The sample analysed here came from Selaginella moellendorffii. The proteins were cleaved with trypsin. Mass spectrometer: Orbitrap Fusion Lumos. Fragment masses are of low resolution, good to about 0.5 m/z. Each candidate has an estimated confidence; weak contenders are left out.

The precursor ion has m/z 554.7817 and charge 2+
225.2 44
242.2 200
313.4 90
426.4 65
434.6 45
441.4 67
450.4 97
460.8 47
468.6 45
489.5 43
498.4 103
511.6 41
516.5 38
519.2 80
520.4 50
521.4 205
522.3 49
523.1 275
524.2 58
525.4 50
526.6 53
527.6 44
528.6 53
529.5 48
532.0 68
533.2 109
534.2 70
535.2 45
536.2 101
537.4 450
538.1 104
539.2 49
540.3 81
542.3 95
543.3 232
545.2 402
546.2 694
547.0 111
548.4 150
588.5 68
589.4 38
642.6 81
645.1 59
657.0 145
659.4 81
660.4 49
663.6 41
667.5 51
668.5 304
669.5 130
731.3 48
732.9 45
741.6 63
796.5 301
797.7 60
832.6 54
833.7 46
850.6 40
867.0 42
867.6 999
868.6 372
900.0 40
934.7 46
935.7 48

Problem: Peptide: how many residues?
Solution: 9 residues in total.

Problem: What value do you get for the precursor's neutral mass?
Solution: 1107.549 Da, calculated as (m/z − 1.00728) × 2.

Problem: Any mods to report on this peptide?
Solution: Yes (oxidation on M8).

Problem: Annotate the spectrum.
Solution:
- 225.2: b2-NH3+
- 242.2: b2+
- 313.4: b3+
- 441.4: b4+
- 450.4: y3+
- 498.4: y8++
- 521.4: y4+
- 522.3: y4+ isotope
- 546.2: parent-H2O++
- 588.5: b5+
- 659.4: b6+
- 668.5: y5+
- 669.5: y5+ isotope
- 796.5: y6+
- 797.7: y6+ isotope
- 867.6: y7+
- 868.6: y7+ isotope

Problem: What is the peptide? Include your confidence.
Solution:
* LQAQFAQM(ox)R [99%]

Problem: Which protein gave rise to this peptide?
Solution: Polyadenylate-binding protein (SELMODRAFT_10868, D8QQ78), residues 368 to 376.

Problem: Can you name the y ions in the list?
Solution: y3, y4, y5, y6, y7 and y8.

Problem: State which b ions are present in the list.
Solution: b2, b3, b4, b5 and b6.